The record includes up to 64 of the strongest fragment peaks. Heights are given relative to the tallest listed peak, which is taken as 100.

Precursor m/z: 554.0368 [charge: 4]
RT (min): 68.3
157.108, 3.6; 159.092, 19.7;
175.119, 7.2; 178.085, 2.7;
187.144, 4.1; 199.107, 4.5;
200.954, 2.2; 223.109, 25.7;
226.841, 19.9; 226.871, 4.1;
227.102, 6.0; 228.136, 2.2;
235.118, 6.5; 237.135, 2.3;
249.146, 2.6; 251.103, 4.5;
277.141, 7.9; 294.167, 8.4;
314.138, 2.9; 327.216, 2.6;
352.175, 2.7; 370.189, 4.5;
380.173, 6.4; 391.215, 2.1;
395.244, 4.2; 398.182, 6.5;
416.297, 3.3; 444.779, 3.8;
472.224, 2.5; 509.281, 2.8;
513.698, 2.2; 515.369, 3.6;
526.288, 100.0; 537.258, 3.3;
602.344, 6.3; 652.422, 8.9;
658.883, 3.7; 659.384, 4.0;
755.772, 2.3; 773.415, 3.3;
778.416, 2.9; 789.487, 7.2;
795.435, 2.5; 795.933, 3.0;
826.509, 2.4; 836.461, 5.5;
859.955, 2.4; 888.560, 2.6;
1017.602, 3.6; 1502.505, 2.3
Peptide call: SYFPESWLWEVHHVLKR
Conf.: high, 99%
Modifications: none
Elemental formula: C107H149N27O25
Monoisotopic mass: 2212.1218 Da
Explained intensity: 35%
Cleavages seen: 12 of 16
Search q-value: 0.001
From protein: Complement C5 (C5, A0A9L0RMF3)
Location: 767-783
Observed mass: 2212.118 Da
Order taken from the database: S1-Y2, F3-P4, S6-W7, L15-K16
Explained peaks:
157.108, 3.6 <y1-H2O>; 159.092, 19.7 <immonium W>;
175.119, 7.2 <y1>; 178.085, 2.7 <none>;
187.144, 4.1 <none>; 199.107, 4.5 <none>;
200.954, 2.2 <none>; 223.109, 25.7 <a2>;
226.841, 19.9 <none>; 226.871, 4.1 <none>;
227.102, 6.0 <none>; 228.136, 2.2 <none>;
235.118, 6.5 <none>; 237.135, 2.3 <none>;
249.146, 2.6 <none>; 251.103, 4.5 <b2>;
277.141, 7.9 <none>; 294.167, 8.4 <none>;
314.138, 2.9 <internal-PES>; 327.216, 2.6 <none>;
352.175, 2.7 <none>; 370.189, 4.5 <none>;
380.173, 6.4 <none>; 391.215, 2.1 <none>;
395.244, 4.2 <y6++>; 398.182, 6.5 <none>;
416.297, 3.3 <y3>; 444.779, 3.8 <y7++>;
472.224, 2.5 <none>; 509.281, 2.8 <none>;
513.698, 2.2 <none>; 515.369, 3.6 <y4>;
526.288, 100.0 <none>; 537.258, 3.3 <none>;
602.344, 6.3 <y9++>; 652.422, 8.9 <y5>;
658.883, 3.7 <y10++>; 659.384, 4.0 <y10++ M+1>;
755.772, 2.3 <none>; 773.415, 3.3 <none>;
778.416, 2.9 <none>; 789.487, 7.2 <y6>;
795.435, 2.5 <y12++>; 795.933, 3.0 <y12++ M+1>;
826.509, 2.4 <none>; 836.461, 5.5 <none>;
859.955, 2.4 <y13++>; 888.560, 2.6 <y7>;
1017.602, 3.6 <y8>; 1502.505, 2.3 <none>

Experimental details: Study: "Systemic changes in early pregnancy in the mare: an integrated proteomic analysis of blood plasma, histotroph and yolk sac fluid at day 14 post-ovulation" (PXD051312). The sample analysed here came from Equus caballus. Sample details: health: non-pregnant; time: day 14 post-ovulation. Digestion was done with trypsin. Fragment ions were generated by HCD.